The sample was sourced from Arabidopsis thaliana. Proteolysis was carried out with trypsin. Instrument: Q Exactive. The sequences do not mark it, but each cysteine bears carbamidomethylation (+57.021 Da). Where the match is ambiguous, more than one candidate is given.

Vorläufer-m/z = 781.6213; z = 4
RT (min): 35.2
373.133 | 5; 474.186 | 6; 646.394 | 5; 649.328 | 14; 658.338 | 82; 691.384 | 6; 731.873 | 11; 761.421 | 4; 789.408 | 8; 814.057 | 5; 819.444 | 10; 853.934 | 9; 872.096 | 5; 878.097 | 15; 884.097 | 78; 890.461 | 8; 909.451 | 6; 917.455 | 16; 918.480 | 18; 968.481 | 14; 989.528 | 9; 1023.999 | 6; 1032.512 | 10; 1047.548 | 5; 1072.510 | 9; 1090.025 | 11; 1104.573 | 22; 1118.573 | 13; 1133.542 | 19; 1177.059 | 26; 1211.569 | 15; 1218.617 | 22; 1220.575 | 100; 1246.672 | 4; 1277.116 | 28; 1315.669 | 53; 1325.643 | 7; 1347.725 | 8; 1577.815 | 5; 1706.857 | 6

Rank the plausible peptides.
DDAATPLSSSDQTQETETKEVEDTIEKR
Confidence in the match: very high, 99%
Not ruled out: -

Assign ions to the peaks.
b4 at 373.133 | b5 at 474.186 | y5 at 646.394 | y6 at 761.421 | y13++ at 789.408 | y21+++ at 814.057 | y14++ at 853.934 | y23+++ at 884.097 | y7 at 890.461 | y15-NH3++ at 909.451 | y16++ at 968.481 | y8 at 989.528 | y17-NH3++ at 1023.999 | y17++ at 1032.512 | y18++ at 1090.025 | y9 at 1118.573 | y19++ at 1133.542 | y20++ at 1177.059 | y21-H2O++ at 1211.569 | y21++ at 1220.575 | y10 at 1246.672 | y22++ at 1277.116 | y23++ at 1325.643 | y11 at 1347.725 | y13 at 1577.815 | y14 at 1706.857

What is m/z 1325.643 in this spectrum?
The signal at m/z 1325.643 corresponds to y23++, namely the last 23 residues (PLSSSDQTQETETKEVEDTIEKR), charge 2+.

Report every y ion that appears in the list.
y5, y6, y7, y8, y9, y10, y11, y13, y14, y16, y17, y18, y19, y20, y21, y22 and y23.

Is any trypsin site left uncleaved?
2, C-terminal to K19 and K27.